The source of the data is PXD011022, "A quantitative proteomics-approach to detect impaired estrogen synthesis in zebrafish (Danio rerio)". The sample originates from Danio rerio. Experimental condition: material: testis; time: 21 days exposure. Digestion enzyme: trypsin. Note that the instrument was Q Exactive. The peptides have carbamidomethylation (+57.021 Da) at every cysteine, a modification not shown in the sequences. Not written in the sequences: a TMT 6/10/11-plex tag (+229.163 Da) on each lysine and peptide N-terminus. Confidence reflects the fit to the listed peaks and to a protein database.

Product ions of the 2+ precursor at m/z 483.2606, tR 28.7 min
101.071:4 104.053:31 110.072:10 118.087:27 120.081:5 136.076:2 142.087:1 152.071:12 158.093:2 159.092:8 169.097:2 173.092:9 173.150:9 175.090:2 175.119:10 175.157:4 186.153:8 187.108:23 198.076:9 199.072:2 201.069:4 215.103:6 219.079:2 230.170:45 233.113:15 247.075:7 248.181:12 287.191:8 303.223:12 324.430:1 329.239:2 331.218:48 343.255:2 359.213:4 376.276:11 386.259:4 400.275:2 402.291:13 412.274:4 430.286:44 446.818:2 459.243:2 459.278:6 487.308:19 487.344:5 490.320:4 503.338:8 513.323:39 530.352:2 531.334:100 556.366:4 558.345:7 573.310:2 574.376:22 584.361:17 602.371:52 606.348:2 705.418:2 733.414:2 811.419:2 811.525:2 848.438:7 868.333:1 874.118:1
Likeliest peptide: TVTAMDV 98%
Modifications: only the fixed ones
Formula: C38[13C]4H73N8[15N]O14S
Precursor error: -3.7 ppm
Share of listed intensity explained: 70%
Bond coverage: 6 of 6
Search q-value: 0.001
Precursor neutral mass: 964.507 Da
Cleavage: one end was not made by the enzyme
Assignments: y1 (118.087), y2 (233.113), b1 (331.218), b2 (430.286), b3 (531.334), b4 (602.371), b5 (733.414), b6 (848.438), y2-H2O (215.103), b2-H2O (412.274), b3-H2O (513.323), b4-H2O (584.361), a1 (303.223), a2 (402.291), a3 (503.338), a4 (574.376), a5 (705.418), internal TA (173.092), internal MD-CO (219.079), internal MD (247.075), imm(M) (104.053), whole tag (230.170)